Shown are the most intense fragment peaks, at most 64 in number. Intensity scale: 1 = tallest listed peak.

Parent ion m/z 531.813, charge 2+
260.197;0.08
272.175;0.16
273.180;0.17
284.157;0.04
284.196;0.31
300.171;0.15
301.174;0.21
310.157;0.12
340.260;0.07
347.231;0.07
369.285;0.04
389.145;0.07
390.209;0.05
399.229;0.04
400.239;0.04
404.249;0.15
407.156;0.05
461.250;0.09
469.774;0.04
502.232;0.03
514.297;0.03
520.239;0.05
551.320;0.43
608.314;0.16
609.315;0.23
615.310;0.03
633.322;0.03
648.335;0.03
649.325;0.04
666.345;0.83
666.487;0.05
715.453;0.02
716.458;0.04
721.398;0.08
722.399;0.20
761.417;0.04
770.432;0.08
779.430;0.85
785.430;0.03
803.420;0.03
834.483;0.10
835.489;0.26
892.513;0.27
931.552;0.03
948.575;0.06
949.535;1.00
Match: LGLLDFGSIK
Confidence: 99%
Close rivals: nothing close
Modified residues: none
Calculated monoisotopic mass: 1061.6121 Da
Backbone bonds with an ion: 8 of 9
Observed mass: 1061.611 Da
Stretches of unproven order: I9-K10
Explained peaks:
260.197;0.08 <y2>
272.175;0.16 <unknown>
273.180;0.17 <unknown>
284.157;0.04 <unknown>
284.196;0.31 <b3>
300.171;0.15 <unknown>
301.174;0.21 <unknown>
310.157;0.12 <unknown>
340.260;0.07 <unknown>
347.231;0.07 <y3>
369.285;0.04 <unknown>
389.145;0.07 <unknown>
390.209;0.05 <unknown>
399.229;0.04 <unknown>
400.239;0.04 <unknown>
404.249;0.15 <y4>
407.156;0.05 <int. DFGS>
461.250;0.09 <unknown>
469.774;0.04 <unknown>
502.232;0.03 <unknown>
514.297;0.03 <unknown>
520.239;0.05 <unknown>
551.320;0.43 <y5>
608.314;0.16 <unknown>
609.315;0.23 <unknown>
615.310;0.03 <unknown>
633.322;0.03 <unknown>
648.335;0.03 <y6-H2O>
649.325;0.04 <y6-NH3>
666.345;0.83 <y6>
666.487;0.05 <unknown>
715.453;0.02 <unknown>
716.458;0.04 <unknown>
721.398;0.08 <unknown>
722.399;0.20 <unknown>
761.417;0.04 <y7-H2O>
770.432;0.08 <unknown>
779.430;0.85 <y7>
785.430;0.03 <unknown>
803.420;0.03 <unknown>
834.483;0.10 <unknown>
835.489;0.26 <unknown>
892.513;0.27 <y8>
931.552;0.03 <unknown>
948.575;0.06 <unknown>
949.535;1.00 <y9>
Likely co-fragmented peptide: LLLLFAAGSR (2+), giving b3 340.26, y4 390.21, y5 461.25, y6 608.31, y7 721.40, y8 834.48

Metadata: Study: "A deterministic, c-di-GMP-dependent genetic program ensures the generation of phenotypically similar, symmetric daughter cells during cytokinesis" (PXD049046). Species sampled: Myxococcus xanthus. Experimental condition: material: cells; treatment: biotin 100 µM and cephalexin 35 µg/ml; time: 4 h; medium: 1% CTT liquid medium; extract: streptavidin enrichment of biotinylated proteins, on-bead tryptic digest. Proteins were digested with trypsin. Run on Orbitrap Exploris 480, fragmented with HCD.